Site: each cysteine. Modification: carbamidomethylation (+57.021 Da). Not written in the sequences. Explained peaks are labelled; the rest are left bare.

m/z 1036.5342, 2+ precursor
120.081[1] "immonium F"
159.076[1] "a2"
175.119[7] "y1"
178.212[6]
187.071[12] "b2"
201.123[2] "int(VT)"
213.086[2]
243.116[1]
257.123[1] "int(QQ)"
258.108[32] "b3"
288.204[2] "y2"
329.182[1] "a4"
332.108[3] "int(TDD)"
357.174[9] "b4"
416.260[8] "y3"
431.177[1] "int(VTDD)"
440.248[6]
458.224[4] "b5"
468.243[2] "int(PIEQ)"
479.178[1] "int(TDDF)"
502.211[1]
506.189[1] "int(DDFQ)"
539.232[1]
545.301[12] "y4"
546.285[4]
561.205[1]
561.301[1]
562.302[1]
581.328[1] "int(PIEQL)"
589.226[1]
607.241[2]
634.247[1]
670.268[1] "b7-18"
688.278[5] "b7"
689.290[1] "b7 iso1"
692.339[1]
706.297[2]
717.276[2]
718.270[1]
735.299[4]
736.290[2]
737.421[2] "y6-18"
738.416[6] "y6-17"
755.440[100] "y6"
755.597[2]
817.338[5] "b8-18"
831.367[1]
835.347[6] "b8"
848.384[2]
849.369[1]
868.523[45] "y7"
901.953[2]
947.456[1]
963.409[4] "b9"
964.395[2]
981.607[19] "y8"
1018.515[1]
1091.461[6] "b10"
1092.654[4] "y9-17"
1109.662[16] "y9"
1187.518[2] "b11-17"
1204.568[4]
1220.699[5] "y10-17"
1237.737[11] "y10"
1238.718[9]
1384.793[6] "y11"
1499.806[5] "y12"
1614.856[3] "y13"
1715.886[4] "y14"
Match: DAAVTDDFQQILPIEQLR
Probability correct: 99%
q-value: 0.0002

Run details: Sample details: run type: standard; material: synthetic tryptic peptide pool. Spectra were recorded on Orbitrap Fusion ETD using HCD fragmentation. Origin: chemical peptide synthesis.